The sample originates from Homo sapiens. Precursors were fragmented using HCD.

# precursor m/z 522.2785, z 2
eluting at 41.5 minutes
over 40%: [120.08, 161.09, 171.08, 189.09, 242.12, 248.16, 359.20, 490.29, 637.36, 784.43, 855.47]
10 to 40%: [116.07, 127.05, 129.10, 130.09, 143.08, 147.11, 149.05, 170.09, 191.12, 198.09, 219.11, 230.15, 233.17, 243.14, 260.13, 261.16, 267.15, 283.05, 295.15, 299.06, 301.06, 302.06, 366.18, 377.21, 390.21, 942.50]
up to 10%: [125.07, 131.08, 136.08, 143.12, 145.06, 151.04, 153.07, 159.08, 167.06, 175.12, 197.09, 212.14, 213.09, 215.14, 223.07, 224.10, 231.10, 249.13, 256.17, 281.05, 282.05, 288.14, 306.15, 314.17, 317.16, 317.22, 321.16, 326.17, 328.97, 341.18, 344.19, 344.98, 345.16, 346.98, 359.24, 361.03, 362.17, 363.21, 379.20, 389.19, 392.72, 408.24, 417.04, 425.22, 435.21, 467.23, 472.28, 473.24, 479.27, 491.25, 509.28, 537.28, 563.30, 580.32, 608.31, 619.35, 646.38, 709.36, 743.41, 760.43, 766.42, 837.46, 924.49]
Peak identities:
ion	m/z
b(2)-18	171.08
a(2)	161.09
y(5)	637.36
y(2)	248.16
b(3)-18	242.12
y(7)	855.47
y(6)	784.43
immonium F	120.08
b(2)	189.09
y(3)-18	359.20
y(4)	490.29
AFF internal	366.18
y(3)	377.21
AF-28 internal	191.12
y(1)-18	129.10
y(1)	147.11
FF-28 internal	267.15
FF internal	295.15
FL-28 internal	233.17
y(8)	942.50
y(2)-18	230.15
AF internal	219.11
FL internal	261.16
y(1)-17	130.09
b(3)	260.13
LE internal	243.14
FLE internal	390.21
SA-28 internal	131.08
AFFL internal	479.27
y(5)-18	619.35
FFLE internal	537.28
y(4)-18	472.28
y(7)-18	837.46
y(6)-18	766.42
SA internal	159.08
SAF internal	306.15
y(8)-18	924.49
FLET internal	491.25
ET-18 internal	213.09
LE-28 internal	215.14
ET internal	231.10
SAF-18 internal	288.14
b(4)-18	389.19
y(6)^2+	392.72
Hits:
1) TSAFFLETK (prob. 99%)
Modifications: none; Formula: C49H74N10O15; Calculated mass: 1042.5335 Da; Precursor error: +8.6 ppm; Backbone bonds with an ion: 8 of 8; Protein: Docking protein 2 (DOK2, O60496); Position in protein: 81-89; Stretches of unproven order: none